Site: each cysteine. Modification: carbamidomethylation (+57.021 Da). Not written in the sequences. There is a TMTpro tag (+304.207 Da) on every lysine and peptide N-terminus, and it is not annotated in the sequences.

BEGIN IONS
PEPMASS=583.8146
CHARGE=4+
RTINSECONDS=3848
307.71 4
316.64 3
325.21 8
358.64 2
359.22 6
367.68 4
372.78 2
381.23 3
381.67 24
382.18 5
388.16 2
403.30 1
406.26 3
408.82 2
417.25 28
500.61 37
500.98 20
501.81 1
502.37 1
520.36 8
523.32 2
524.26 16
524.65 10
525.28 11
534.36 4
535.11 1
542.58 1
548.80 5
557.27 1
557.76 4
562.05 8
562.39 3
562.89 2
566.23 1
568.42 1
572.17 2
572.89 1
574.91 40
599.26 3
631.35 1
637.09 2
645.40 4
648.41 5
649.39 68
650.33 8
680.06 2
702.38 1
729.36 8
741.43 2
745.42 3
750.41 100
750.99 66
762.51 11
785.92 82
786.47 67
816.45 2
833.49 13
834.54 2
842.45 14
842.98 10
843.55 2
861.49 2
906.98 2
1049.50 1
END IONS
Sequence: TNEIAPIQLRPHPHEFE
Est. probability: 0.99
Monoisotopic mass: 2331.2296 Da; Cleavages seen: 6 of 16; Termini: one end was not made by the enzyme; Residues whose order the peaks leave open: T1-N2, P6-I7, Q8-F16
Explained peaks: b3 2+ = 325.21; b5 2+ = 417.25; y12 3+ = 500.61; b2 = 520.36; y8 2+ or y13 3+ = 524.65; y10 2+ = 645.40; b3 = 649.39; b3 iso1 = 650.33; b16 3+ = 729.36; b4-NH3 = 745.42; y12 2+ = 750.41; b4 = 762.51; y13 2+ = 785.92; b5-NH3 = 816.45; b5 = 833.49; b5 iso1 = 834.54; y14 2+ = 842.45

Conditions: Species sampled: Streptomyces formicae. Recorded for this sample: material: whole-cell biomass; medium: SFM agar; time: 5 days growth. The enzyme used for digestion was trypsin. The spectra come from Orbitrap Eclipse, and fragmentation was by CID. MS2 resolution: low (0.5 m/z tolerance).